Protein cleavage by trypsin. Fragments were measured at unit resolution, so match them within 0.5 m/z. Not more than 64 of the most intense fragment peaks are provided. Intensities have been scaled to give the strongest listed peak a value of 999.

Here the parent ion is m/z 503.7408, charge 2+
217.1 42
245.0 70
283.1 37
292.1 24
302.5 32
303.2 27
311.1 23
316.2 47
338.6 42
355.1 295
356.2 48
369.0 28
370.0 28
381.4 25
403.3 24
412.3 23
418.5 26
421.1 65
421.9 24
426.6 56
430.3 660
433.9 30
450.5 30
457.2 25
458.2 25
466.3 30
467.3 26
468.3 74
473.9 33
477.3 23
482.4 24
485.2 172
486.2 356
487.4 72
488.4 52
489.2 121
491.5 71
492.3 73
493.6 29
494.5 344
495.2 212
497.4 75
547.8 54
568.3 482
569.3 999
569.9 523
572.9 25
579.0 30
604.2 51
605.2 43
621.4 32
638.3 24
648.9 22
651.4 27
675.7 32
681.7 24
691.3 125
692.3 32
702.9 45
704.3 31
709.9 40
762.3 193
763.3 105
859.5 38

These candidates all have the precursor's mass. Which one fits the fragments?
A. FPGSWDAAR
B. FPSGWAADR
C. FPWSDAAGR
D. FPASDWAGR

D, namely FPASDWAGR. The b and y ion matches total 6 for A, 7 for B, 8 for C and 13 for D.

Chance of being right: 99%
Labelled peaks: y8(2+) 430.3; precursor-18(2+) 494.5; y7 762.3; y6 691.3; y4 489.2; y7+i 763.3; y5 604.2; b3 316.2; a2 217.1; y6+i 692.3; b6 704.3; y3 303.2